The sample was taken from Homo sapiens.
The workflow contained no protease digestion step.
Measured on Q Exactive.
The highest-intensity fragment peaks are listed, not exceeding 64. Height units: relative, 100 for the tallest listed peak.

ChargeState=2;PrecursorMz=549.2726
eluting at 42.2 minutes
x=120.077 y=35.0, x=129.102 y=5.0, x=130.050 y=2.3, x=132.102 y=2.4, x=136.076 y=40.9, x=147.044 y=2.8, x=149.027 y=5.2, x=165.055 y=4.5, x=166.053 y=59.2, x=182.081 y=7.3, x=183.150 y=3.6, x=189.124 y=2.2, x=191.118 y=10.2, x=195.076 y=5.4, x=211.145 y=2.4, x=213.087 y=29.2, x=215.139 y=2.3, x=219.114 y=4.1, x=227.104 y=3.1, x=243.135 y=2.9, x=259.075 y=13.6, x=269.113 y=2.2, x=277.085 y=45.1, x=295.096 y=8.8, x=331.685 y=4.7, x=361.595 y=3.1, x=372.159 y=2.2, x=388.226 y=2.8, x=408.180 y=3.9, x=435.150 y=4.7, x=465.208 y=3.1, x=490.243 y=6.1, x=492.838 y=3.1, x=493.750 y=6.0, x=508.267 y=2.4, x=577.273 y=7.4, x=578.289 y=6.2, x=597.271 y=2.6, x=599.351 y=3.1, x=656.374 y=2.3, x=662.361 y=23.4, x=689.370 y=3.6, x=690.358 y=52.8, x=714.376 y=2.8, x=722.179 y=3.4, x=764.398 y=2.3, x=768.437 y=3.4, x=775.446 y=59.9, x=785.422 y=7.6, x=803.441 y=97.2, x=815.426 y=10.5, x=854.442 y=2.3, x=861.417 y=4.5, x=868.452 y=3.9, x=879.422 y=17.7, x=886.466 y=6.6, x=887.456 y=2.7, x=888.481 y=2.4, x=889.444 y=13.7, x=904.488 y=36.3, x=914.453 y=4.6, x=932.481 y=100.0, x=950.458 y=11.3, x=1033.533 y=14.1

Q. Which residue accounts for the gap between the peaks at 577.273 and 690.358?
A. The gap comes to 113.085. The residue that fits is leucine or isoleucine (L/I), residue mass 113.084.

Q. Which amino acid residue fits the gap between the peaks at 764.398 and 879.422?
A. The interval measures 115.024 and matches aspartate (D), residue mass 115.027.

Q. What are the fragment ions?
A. y(1) +M[Oxidation] = 166.053, y(2) +E = 295.096, y(3) +L = 408.180, y(6) +RSL = 764.398, y(7) +D = 879.422, y(8) +A = 950.458, b(2) +FA = 219.114, b(4) +DR = 490.243, b(5) +S = 577.273, b(6) +L = 690.358, b(7) +L = 803.441, b(8) +E = 932.481, y(2)-H2O = 277.085, y(7)-CH4SO = 815.426, y(7)-H2O = 861.417, y(8)-CH4SO = 886.466, a(2) = 191.118, a(6) = 662.361, a(7) = 775.446, a(8) = 904.488, int. LE-CO = 215.139, int. LE = 243.135

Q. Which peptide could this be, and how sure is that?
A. FADRSLLEM[Oxidation]
Certainty: confident

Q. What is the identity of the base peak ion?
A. m/z 932.481 = b(8); the first 8 residues (FADRSLLE), charge 1+.

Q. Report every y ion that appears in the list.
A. y1, y2, y3, y6, y7 and y8.

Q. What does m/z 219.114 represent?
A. m/z 219.114 is assigned as b(2), that is, the first 2 residues (FA), charge 1+.